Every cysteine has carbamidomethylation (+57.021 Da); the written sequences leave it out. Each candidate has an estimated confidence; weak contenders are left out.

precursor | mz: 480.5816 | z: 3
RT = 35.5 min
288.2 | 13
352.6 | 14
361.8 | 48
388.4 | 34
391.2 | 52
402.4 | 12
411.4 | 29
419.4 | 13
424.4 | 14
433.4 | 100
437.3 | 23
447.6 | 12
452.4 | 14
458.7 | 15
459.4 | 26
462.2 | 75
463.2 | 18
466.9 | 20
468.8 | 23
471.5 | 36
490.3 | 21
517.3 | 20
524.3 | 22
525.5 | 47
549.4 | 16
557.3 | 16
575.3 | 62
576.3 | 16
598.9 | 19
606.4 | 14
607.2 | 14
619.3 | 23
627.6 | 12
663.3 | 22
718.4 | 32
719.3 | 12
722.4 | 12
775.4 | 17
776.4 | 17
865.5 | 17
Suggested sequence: DKVFEVM[+15.9949]LATDR
Conf.: confident
PTMs: oxidation on M7 | Molecular formula: C62H102N16O21S | Calculated mass: 1438.7126 Da | Precursor error: +7.2 ppm | Share of listed intensity explained: 64% | Bond coverage: 9 of 11
Identified fragments:
ion	m/z
b7++	433.4
y4+	462.2
y5+	575.3
y3+	391.2
y6++	361.8
b9++	525.5
b6+	718.4
y7++	411.4
b5+	619.3
y11++	663.3
b4+	490.3
y10++	598.9
y4+ iso1	463.2
b7+	865.5
y5-H2O+	557.3
y5+ iso1	576.3
y9++	549.4
y5++	288.2
b6+ iso1	719.3
y6+	722.4

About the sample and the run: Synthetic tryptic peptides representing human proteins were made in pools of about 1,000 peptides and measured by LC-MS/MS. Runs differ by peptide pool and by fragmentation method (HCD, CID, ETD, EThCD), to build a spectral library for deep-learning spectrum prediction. Which instrument and fragmentation? Orbitrap Fusion ETD and CID. Expect fragment mass errors of up to 0.5 m/z. Source: synthetic peptides.